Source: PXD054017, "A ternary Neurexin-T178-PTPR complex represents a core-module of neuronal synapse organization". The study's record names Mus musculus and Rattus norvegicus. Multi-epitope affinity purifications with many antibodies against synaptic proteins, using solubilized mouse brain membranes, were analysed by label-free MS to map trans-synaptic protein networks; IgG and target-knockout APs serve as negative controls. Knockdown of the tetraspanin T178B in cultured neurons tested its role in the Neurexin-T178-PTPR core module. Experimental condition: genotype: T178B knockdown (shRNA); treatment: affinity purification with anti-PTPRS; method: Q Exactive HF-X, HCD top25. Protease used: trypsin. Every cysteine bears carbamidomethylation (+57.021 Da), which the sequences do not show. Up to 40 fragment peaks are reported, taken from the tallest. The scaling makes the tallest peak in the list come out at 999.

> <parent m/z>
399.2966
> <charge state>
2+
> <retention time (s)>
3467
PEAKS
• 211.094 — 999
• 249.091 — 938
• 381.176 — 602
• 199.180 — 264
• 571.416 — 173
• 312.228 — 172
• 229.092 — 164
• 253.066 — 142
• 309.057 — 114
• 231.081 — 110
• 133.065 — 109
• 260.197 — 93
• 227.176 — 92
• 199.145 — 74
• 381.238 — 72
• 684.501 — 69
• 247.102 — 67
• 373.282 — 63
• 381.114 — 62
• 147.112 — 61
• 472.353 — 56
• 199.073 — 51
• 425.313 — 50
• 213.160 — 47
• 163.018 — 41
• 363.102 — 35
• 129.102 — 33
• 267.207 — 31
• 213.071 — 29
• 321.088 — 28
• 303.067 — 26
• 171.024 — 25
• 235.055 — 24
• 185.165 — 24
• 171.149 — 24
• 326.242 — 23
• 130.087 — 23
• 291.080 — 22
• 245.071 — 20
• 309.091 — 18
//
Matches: {"LLVVLIK": "good"}
Modified residues: none; Chemical formula: C40H76N8O8; Mass error: +0.0 ppm; Share of listed intensity explained: 20%; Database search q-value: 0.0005; Measured neutral mass: 796.579 Da; Order not shown by the fragments: none
Annotated peaks: y1-H2O+ 129.10, y1-NH3+ 130.09, y1+ 147.11, a2+ 199.18, b2+ 227.18, y2+ 260.20, b3+ 326.24, y3+ 373.28, b4+ 425.31, y4+ 472.35, y5+ 571.42, y6+ 684.50